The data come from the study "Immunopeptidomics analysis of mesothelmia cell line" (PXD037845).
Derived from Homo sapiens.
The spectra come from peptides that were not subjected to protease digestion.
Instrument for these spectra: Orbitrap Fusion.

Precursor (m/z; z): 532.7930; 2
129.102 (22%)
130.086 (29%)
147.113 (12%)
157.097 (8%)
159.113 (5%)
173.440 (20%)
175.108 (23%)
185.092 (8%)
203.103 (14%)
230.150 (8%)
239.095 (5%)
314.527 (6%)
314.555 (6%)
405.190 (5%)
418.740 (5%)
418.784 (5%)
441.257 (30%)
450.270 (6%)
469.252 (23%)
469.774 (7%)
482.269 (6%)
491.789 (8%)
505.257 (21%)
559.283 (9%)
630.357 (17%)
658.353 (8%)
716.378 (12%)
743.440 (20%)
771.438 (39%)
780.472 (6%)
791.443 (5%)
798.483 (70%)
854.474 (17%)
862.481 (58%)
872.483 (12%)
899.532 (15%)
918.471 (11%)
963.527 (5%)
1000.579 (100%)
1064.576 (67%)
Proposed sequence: TTAERVLM[Oxidation]K
Probability: 0.99
Not ruled out: n/a
Theoretical neutral mass: 1063.5696 Da | Error: +1.8 ppm | Intensity explained: 62% | Protein: 3'-5' RNA helicase YTHDC2 (YTHDC2, Q9H6S0) | Position in protein: 1212-1220 | Protein's organism: Homo sapiens | Observed mass: 1063.571 Da | Residues the ladder does not order: E4-R5
Interpreted peaks: y1 +K at 147.113, y6 at 791.443, y7 +A at 862.481, y8 +T at 963.527, y8 2+ at 482.269, b2 +TT at 203.103, b5 +AER at 559.283, b6 +V at 658.353, b7 +L at 771.438, b8 +M[Oxidation] at 918.471, y1-H2O at 129.102, y1-NH3 at 130.086, y2-CH4SO at 230.150, y7-CH4SO at 798.483, y8-CH4SO at 899.532, y8-CH4SO 2+ at 450.270, b2-H2O at 185.092, b8-CH4SO at 854.474, a2 at 175.108, a6 at 630.357, a7 at 743.440, p at 1064.576